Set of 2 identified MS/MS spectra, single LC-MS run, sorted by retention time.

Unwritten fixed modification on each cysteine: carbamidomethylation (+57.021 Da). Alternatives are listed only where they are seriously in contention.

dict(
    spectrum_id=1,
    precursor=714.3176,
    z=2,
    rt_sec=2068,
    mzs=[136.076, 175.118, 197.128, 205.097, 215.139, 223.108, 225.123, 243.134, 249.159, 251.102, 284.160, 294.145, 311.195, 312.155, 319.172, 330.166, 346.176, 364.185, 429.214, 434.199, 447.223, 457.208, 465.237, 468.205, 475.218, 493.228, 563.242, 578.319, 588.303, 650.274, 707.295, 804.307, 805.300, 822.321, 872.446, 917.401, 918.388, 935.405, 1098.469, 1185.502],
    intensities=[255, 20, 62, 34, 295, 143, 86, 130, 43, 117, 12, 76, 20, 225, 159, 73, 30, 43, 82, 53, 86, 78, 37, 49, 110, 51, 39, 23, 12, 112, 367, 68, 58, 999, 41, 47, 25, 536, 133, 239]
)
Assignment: ELSYLN[+0.9840]GSEDSGR
Probability: 0.99
Fragment matches:
y_1 +R	175.118
y_3 +SG	319.172
y_4 +D	434.199
y_5 +E	563.242
y_6 +S	650.274
y_7 +G	707.295
y_8 +N[+0.9840]	822.321
y_9 +L	935.405
y_9++	468.205
y_10 +Y	1098.469
y_11 +S	1185.502
b_2 +EL	243.134
b_3 +S	330.166
b_4 +Y	493.228
y_8-H2O	804.307
y_8-NH3	805.300
y_9-H2O	917.401
b_2-H2O	225.123
b_3-H2O	312.155
b_4-H2O	475.218
b_5-H2O	588.303
a_2	215.139
a_4	465.237
int. SY-CO	223.108
int. SY	251.102
int. LSY-H2O	346.176
int. LSY	364.185
imm Y	136.076

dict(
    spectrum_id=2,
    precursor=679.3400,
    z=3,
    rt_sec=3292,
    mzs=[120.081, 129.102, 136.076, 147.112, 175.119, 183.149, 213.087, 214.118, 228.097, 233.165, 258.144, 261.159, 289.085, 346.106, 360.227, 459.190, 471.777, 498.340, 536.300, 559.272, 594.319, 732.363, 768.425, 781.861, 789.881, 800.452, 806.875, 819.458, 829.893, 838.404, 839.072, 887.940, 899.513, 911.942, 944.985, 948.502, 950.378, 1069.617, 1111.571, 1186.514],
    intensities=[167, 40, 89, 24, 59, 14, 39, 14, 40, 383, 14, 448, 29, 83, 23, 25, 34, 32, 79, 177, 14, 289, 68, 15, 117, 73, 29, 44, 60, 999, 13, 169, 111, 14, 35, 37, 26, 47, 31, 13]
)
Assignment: FLVPDYNDEIRQEQLR as its M+1 isotope
Probability: 0.90
Fragment matches:
y_1 +R	175.119
y_7++	471.777
y_8++ +E	536.300
y_11++ +YND	732.363
y_12++ +D	789.881
y_13++ +P	838.404
y_13+++	559.272
y_14++ +V	887.940
b_2 +FL	261.159
b_3 +V	360.227
y_13-NH3++	829.893
a_2	233.165
int. PD	213.087
imm F	120.081
imm Y	136.076

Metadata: Derived from Homo sapiens. The digestion used trypsin. How were the ions fragmented? By HCD.